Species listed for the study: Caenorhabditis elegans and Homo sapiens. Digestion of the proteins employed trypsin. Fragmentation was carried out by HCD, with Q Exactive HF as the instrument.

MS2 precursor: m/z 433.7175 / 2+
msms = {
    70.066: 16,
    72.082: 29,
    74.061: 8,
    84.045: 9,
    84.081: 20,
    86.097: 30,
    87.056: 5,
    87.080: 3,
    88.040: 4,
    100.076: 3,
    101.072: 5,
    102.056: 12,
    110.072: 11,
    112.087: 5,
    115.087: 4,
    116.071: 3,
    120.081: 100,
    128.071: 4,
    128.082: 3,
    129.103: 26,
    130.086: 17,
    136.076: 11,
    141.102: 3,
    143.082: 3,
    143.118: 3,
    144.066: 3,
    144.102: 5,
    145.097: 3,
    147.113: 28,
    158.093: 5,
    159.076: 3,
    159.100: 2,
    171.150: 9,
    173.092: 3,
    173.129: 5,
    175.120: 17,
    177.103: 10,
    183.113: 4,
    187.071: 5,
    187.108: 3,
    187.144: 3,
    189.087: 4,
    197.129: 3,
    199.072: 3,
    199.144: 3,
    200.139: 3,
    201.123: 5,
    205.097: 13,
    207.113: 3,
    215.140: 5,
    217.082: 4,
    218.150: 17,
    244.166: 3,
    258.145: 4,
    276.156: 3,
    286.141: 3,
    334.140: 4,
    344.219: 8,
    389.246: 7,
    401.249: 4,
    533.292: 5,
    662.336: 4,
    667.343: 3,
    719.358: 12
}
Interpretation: FGEVSEAK
ID confidence: good
Calculated monoisotopic mass: 865.4181 Da; Explained intensity: 60%; Bonds covered: 5 of 7; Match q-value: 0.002; Neutral mass: 865.420 Da
Assigned peaks:
ion	m/z
y1	147.113
y2	218.150
y5	533.292
y6	662.336
y7	719.358
b2	205.097
b3	334.140
y1-H2O	129.103
y1-NH3	130.086
y2-H2O	200.139
y2-NH3	201.123
y5-H2O^2+	258.145
a2	177.103
int(GE-CO)	159.076
int(GE)	187.071
int(VS)	187.108
int(SE-CO)	189.087
int(SE-H2O)	199.072
int(SE)	217.082
int(GEV)	286.141
imm. V	72.082
imm. E-H2O	84.045
imm. K-NH3	84.081
imm. E	102.056
imm. F	120.081